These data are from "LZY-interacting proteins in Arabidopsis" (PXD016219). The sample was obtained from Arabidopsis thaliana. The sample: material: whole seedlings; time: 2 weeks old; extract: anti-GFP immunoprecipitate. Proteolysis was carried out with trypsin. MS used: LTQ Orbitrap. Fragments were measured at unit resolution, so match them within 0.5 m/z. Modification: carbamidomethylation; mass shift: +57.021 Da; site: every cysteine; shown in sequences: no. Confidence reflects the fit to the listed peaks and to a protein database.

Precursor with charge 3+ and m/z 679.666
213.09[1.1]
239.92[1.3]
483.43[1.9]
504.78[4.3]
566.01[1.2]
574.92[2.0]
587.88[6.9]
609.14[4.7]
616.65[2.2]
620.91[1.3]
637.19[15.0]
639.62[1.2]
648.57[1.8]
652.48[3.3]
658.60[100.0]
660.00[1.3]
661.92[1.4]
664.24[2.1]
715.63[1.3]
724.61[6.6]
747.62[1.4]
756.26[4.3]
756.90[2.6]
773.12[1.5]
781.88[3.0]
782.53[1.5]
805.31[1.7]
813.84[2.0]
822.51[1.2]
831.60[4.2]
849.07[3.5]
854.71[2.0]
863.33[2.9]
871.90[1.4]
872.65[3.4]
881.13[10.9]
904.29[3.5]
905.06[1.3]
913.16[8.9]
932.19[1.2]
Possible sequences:
1. IVVVDSEM[+15.9949]PSRGGSEM[+15.9949]RR: very strong
Molecular formula: C81H141N27O30S2; Explained intensity: 12%; Bond coverage: 4 of 17; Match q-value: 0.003
Fragment matches: 504.78 -> y13+++, 609.14 -> y16+++, 756.26 -> y13++, 813.84 -> y14++, 863.33 -> y15++, 913.16 -> y16++